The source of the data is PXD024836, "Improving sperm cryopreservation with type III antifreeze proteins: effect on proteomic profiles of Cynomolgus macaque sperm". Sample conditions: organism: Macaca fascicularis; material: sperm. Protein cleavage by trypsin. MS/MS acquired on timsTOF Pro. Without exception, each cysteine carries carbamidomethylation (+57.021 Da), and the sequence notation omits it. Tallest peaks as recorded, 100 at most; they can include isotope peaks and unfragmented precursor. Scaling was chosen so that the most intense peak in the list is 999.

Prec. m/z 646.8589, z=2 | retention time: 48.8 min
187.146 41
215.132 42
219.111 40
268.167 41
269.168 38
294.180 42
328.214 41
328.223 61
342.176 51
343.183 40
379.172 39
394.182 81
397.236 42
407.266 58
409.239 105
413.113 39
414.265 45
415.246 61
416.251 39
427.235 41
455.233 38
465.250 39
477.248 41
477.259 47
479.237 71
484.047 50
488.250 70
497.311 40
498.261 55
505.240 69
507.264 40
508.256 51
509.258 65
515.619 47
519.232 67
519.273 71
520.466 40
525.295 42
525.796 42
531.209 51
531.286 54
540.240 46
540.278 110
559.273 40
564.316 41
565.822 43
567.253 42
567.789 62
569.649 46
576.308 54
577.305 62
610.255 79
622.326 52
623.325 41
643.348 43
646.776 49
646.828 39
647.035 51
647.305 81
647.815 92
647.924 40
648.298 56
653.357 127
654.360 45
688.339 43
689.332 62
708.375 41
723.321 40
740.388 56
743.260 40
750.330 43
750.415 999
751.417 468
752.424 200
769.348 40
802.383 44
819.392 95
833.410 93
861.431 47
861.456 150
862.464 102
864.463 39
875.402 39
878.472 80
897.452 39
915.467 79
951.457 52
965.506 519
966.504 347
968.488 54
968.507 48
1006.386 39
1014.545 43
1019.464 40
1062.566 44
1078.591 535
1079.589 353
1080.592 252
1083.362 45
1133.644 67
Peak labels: 187.146 [a2+] | 328.223 [b3+] | 397.236 [b4-H2O+] | 409.239 [y3+] | 415.246 [b4+] | 505.240 [int(PLMY)] | 525.295 [b5-H2O+] | 531.286 [y9-NH3++] | 540.278 [y4+] | 653.357 [y5+] | 654.360 [y5+ iso1] | 750.415 [y6+] | 751.417 [y6+ iso1] | 752.424 [y6+ iso2] | 861.456 [y7-NH3+] | 862.464 [y7-NH3+ iso1] | 878.472 [y7+] | 965.506 [y8+] | 966.504 [y8+ iso1] | 1078.591 [y9+] | 1079.589 [y9+ iso1] | 1080.592 [y9+ iso2]
Candidate peptides: {"TILSQPLMYVK": "99%"}
Measured neutral mass: 1291.703 Da
Residues whose order the peaks leave open: T1-I2, Y9-K11